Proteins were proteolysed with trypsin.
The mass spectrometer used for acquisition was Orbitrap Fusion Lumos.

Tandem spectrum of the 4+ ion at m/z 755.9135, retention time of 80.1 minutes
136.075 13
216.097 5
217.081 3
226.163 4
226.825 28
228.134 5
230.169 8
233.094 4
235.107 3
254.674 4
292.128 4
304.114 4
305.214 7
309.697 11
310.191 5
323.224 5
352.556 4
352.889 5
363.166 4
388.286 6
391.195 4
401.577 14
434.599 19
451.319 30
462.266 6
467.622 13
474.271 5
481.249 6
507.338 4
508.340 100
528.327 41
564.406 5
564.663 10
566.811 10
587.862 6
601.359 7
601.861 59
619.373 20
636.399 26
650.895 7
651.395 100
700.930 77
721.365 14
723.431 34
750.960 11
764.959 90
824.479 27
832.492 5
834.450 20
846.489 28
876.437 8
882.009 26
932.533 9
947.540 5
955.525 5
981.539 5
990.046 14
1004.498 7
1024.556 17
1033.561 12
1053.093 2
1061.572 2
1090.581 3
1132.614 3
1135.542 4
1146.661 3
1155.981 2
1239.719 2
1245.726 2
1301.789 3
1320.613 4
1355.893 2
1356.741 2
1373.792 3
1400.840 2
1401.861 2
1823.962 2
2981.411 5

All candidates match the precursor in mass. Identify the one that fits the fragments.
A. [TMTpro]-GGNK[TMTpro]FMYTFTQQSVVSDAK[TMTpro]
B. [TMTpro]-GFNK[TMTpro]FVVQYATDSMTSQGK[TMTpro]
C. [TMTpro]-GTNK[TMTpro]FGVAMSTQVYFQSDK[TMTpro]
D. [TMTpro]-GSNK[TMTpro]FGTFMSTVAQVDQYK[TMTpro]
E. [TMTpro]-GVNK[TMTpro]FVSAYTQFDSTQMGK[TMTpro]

The answer is B. Matching b and y ions: 2 for A, 20 for B, 2 for C, 2 for D and 6 for E.

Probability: 99%
Fragment matches: 451.32 y1 | 226.16 y1^2+ | 508.34 y2 | 254.67 y2^2+ | 636.40 y3 | 723.43 y4 | 824.48 y5 | 955.53 y6 | 528.33 b4^2+ | 601.86 b5^2+ | 1301.79 b6 | 651.40 b6^2+ | 1400.84 b7 | 700.93 b7^2+ | 764.96 b8^2+ | 846.49 b9^2+ | 882.01 b10^2+ | 932.53 b11^2+ | 990.05 b12^2+ | 1033.56 b13^2+ | 619.37 y3-NH3 | 310.19 y3-NH3^2+ | 981.54 b12-NH3^2+ | 216.10 SQ internal | 217.08 TD internal | 228.13 VQ internal | 233.09 MT internal | 235.11 YA internal | 292.13 QY internal | 304.11 TDS internal | 363.17 QYA internal | 391.20 VQY internal | 474.27 FVVQ internal | 136.08 imm(Y) | 305.21 tag ion